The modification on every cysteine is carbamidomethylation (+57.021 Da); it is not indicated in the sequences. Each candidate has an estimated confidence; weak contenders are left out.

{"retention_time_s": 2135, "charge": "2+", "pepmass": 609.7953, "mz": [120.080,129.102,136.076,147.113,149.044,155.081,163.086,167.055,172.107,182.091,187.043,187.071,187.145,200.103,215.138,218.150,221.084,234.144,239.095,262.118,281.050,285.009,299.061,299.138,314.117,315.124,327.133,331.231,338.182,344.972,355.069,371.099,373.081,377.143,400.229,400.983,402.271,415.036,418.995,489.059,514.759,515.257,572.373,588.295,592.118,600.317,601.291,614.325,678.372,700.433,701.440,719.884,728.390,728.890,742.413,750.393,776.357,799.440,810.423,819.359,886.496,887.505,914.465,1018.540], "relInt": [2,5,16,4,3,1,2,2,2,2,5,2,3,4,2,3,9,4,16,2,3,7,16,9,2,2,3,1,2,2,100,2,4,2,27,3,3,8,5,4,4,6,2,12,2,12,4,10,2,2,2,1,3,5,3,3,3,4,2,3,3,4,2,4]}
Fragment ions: 400.229: y4; 515.257: y5; 614.325: y6; 742.413: y7; 799.440: y8; 914.465: y9; 514.759: y10^2; 819.359: b7; 163.086: a1; 120.080: imm. F
Peptide: [+43.0058]-FNDGKVDPAGR
Posterior probability: 90%
Formula: C51H79N17O18
Monoisotopic mass: 1217.5789 Da
Bonds covered: 7 of 10
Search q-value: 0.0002
Organism: Mus musculus
Neutral mass: 1217.576 Da
Residues whose order the peaks leave open: P8-R11

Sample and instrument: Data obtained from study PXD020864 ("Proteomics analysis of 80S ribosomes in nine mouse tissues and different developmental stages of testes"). Sampled organism(s): Mus musculus. 80S monosomes isolated; proteins extracted in urea buffer, trypsin digested, desalted on tC18 Sep-Pak; nanoLC (Easy-nLC 1200, PepMap C18 trap and 25 cm analytical column) coupled to Orbitrap Fusion Lumos. The sample: material: liver; time: adult; extract: 80S ribosome (monosome) proteins. Protein digestion was performed with trypsin. Instrument used: Orbitrap Fusion Lumos. Fragmentation used: HCD.